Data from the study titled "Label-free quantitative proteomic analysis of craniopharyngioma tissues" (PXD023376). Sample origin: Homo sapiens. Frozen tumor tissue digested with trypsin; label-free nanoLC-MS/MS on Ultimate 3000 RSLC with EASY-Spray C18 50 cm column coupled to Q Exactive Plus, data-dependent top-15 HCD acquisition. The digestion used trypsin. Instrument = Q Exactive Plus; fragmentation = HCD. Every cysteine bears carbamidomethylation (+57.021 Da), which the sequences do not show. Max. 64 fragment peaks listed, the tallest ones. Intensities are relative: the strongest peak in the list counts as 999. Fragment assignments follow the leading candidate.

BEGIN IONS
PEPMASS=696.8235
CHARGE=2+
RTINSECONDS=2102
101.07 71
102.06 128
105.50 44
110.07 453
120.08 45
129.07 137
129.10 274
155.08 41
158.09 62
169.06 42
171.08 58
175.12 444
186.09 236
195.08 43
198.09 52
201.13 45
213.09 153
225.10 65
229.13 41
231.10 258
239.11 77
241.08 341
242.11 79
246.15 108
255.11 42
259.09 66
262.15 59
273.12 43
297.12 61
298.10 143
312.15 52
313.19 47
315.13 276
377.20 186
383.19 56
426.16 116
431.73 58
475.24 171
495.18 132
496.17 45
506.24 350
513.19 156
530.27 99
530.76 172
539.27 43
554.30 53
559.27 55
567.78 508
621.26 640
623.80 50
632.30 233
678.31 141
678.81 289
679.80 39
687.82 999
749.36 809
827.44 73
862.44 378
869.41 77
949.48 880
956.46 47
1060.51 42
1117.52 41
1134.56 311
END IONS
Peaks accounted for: imm(Q) (101.07); a1 (102.06); y1-NH3 (158.09); y1 (175.12); internal GQ (186.09); internal SL (201.13); y2-NH3 (229.13); a2 (231.10); b2-H2O (241.08); y2 (246.15); internal GQS-H2O (255.11); b2 (259.09); internal GQS (273.12); internal EGQ-H2O (297.12); b3-H2O (298.10); internal EGQ (315.13); y3 (377.20); b4-H2O (426.16); y7++ (431.73); y8++ (475.24); y4 (506.24); b5-H2O (513.19); y9-H2O++ (530.27); y9-NH3++ (530.76); y9++ (539.27); y10-NH3++ (559.27); y10++ (567.78); y5 (621.26); y11-NH3++ (623.80); y11++ (632.30); precursor-H2O++ (687.82); y6 (749.36); y7 (862.44); b8-H2O (869.41); y8 (949.48); y9-NH3 (1060.51); y10-NH3 (1117.52); y10 (1134.56)
Suggested sequence: EEGQSLKDEMAR (0.99)
Theoretical neutral mass: 1391.6351 Da
Error: -1.9 ppm
Bonds covered: 11 of 11
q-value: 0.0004
Order not fixed by the main ion series: none